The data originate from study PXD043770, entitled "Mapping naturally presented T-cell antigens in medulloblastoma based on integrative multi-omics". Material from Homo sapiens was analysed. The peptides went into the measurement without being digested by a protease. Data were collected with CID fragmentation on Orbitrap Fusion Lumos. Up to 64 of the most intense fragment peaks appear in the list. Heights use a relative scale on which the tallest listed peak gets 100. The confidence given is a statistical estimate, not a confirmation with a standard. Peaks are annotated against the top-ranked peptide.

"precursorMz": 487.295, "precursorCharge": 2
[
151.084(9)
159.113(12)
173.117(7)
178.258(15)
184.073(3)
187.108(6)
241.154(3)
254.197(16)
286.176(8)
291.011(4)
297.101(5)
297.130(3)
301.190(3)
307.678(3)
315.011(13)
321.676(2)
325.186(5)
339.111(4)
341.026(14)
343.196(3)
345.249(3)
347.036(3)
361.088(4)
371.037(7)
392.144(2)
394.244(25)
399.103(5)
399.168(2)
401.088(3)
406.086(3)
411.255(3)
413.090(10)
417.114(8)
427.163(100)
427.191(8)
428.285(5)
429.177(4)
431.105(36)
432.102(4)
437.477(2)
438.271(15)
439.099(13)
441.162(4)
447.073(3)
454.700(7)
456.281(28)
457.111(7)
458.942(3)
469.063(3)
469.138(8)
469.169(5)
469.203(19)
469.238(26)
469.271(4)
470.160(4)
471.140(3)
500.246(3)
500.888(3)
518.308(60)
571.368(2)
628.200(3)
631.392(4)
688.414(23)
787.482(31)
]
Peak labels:
  159.113 a2
  187.108 b2
  286.176 b3
  325.186 b4-H2O
  343.196 b4
  394.244 y7²⁺
  428.285 a5
  438.271 b5-H2O
  456.281 b5
  518.308 y4
  631.392 y5
  688.414 y6
  787.482 y7
Rank 1: SVVGIPVFR
Confidence: confident, 99%
Alternatives: none in contention
Chemical formula: C46H76N12O11; Monoisotopic mass: 972.5757 Da; Explained intensity: 35%; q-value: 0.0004; Species: Homo sapiens; Precursor neutral mass: 972.575 Da